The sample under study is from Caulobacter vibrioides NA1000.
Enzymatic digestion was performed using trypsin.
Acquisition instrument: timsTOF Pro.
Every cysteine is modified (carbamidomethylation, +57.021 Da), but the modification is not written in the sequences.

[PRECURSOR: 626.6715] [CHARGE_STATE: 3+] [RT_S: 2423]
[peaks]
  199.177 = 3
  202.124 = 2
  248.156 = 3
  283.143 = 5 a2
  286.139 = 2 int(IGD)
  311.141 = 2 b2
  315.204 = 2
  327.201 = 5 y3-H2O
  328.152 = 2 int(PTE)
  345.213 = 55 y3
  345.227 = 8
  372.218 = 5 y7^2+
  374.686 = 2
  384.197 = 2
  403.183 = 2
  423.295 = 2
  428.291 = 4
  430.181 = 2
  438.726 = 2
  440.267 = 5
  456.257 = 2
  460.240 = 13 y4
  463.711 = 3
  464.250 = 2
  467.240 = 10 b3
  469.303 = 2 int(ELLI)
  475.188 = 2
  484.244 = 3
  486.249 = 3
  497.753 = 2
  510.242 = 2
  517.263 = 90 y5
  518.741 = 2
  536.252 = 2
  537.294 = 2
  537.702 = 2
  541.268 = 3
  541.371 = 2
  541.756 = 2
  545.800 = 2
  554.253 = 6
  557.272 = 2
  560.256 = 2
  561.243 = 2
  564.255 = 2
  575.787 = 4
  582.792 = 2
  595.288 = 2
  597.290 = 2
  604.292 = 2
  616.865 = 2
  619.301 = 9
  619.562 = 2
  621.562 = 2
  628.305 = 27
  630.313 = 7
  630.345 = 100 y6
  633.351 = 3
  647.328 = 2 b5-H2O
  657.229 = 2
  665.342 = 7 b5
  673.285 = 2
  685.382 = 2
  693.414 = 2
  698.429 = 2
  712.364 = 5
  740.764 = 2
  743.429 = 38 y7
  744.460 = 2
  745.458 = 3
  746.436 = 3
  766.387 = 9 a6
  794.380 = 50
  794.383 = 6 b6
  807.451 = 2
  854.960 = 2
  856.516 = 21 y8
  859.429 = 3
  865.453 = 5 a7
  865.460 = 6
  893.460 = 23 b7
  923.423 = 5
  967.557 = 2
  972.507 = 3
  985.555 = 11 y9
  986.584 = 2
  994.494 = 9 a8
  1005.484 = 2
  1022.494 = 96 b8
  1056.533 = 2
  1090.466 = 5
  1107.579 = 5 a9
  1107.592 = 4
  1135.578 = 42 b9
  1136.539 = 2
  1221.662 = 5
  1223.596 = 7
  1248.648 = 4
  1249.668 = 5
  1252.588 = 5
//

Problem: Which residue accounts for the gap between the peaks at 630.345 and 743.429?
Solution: The two peaks differ by 113.084; this matches leucine or isoleucine (L/I), residue mass 113.084.

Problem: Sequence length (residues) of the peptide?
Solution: The peptide has 16 residues.

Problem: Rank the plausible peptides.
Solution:
1. YFRPTEVELLIGDPTK	99%

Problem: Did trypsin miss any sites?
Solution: None.